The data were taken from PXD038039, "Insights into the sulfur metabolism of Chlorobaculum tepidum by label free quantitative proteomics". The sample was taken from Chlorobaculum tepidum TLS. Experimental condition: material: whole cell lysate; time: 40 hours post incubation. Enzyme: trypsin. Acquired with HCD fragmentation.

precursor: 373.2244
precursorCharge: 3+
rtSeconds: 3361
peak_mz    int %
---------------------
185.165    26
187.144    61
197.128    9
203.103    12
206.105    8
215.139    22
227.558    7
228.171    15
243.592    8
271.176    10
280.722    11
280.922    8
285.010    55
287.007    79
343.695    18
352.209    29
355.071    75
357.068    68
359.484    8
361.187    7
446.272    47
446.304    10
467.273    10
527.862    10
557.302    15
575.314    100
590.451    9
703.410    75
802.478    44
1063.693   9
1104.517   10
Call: TTIVKEGTIR (confidence 0.99)
Calculated monoisotopic mass: 1116.6503 Da
Precursor mass error: +1.0 ppm
Share of listed intensity explained: 40%
Bond coverage: 5 of 9
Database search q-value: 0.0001
Taxon: Chlorobaculum tepidum
Observed mass: 1116.651 Da
Order not shown by the fragments: G7-R10
Peak annotations: 203.103 -> b_2; 271.176 -> y_2-17; 343.695 -> y_6-17^2+; 352.209 -> y_6^2+; 446.272 -> y_4; 557.302 -> y_5-18; 575.314 -> y_5; 703.410 -> y_6; 802.478 -> y_7